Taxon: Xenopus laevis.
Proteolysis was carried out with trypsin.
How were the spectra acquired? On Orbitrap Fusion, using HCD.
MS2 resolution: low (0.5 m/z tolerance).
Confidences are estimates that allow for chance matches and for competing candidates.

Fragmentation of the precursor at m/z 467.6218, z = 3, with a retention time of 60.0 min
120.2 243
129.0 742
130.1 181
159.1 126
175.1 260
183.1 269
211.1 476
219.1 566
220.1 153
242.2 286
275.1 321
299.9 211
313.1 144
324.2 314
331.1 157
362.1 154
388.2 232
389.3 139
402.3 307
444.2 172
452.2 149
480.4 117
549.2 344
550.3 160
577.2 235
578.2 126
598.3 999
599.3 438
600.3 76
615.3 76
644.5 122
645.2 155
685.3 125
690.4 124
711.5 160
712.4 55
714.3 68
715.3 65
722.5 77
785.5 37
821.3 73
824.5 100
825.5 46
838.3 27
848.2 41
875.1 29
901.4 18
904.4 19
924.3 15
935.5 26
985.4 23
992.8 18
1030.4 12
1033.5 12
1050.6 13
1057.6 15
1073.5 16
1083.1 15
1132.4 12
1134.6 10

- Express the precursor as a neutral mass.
  It is 1399.844 Da, since (m/z − 1.00728) × 3 gives that value.

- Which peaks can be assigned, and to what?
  {"275.1": "y2", "388.2": "y3", "598.3": "y5", "299.9": "y5²⁺", "711.5": "y6", "824.5": "y7", "362.1": "b3", "577.2": "b5", "690.4": "b6", "402.3": "b7²⁺", "129.0": "y1-H2O", "935.5": "y8-NH3", "785.5": "b7-H2O", "219.1": "a2", "549.2": "a5", "599.3": "y5 isotope", "712.4": "y6 isotope", "825.5": "y7 isotope"}

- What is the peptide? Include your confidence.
  FVDSQLLPLIKK
Estimated probability: 99%